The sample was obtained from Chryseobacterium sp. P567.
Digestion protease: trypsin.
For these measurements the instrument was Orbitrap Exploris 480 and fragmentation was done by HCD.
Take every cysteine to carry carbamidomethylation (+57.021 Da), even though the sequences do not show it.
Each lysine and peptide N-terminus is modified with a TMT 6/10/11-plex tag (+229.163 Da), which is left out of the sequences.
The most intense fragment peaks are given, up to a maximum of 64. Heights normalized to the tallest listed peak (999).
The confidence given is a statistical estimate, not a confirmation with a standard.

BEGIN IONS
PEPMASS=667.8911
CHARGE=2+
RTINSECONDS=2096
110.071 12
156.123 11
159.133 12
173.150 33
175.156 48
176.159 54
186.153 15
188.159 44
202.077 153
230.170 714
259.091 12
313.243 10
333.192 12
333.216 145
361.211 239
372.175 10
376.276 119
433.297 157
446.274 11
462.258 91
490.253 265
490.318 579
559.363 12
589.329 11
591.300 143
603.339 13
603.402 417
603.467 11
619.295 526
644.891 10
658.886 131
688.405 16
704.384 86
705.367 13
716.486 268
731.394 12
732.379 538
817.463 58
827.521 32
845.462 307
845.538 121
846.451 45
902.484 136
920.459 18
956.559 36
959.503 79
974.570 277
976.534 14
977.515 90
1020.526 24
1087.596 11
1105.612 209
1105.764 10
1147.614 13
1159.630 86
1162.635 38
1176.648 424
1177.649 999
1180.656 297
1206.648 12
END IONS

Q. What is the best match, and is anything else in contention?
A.
* MEELLGGK	0.99

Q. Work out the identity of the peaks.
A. 376.276: y1 | 433.297: y2 | 490.318: y3 | 603.402: y4 | 716.486: y5 | 974.570: y7 | 361.211: b1 | 490.253: b2 | 619.295: b3 | 732.379: b4 | 845.462: b5 | 902.484: b6 | 959.503: b7 | 827.521: y6-H2O | 956.559: y7-H2O | 333.216: a1 | 462.258: a2 | 591.300: a3 | 704.384: a4 | 817.463: a5 | 658.886: precursor-H2O++ | 259.091: internal-EE | 372.175: internal-EEL | 230.170: whole tag

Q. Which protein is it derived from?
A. GH3 auxin-responsive promoter family protein (EU348_17485, A0A411DR66, Chryseobacterium indologenes), residues 259 to 266; the same sequence is also encoded elsewhere (other genes: 3).

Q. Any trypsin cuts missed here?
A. It has none.